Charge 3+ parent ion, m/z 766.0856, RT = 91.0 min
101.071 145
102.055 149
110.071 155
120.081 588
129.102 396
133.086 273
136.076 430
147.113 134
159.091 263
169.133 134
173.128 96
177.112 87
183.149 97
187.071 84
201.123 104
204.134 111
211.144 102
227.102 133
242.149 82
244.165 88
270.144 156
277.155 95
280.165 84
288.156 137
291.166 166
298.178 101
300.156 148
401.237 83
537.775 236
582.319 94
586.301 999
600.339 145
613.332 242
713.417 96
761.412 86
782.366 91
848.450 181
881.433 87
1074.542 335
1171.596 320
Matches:
1) SSLIQAILGELPPESGSVQVSGK: very high, 99%
Chemical formula: C100H170N26O35
Error: +1.2 ppm
Explained intensity: 64%
Cleavages seen: 11 of 22
Precursor neutral mass: 2295.235 Da
Ion assignments: 101.07 is imm(Q), 102.06 is imm(E), 129.10 is y1-H2O, 147.11 is y1, 173.13 is internal-SL-CO, 183.15 is internal-LP-CO, 187.07 is internal-GE, 201.12 is internal-SL, 204.13 is y2, 211.14 is internal-LP, 227.10 is internal-PE, 242.15 is internal-IQ, 270.14 is b3-H2O, 288.16 is b3, 291.17 is y3, 300.16 is internal-LGE, 401.24 is b4, 537.78 is y11++, 582.32 is b6-H2O, 586.30 is y12++, 600.34 is b6, 713.42 is b7, 761.41 is y8, 848.45 is y9, 1074.54 is y11, 1171.60 is y12

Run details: The sample was obtained from Drosophila melanogaster. Proteins were subjected to digestion with trypsin. Which instrument and fragmentation? Q Exactive and HCD.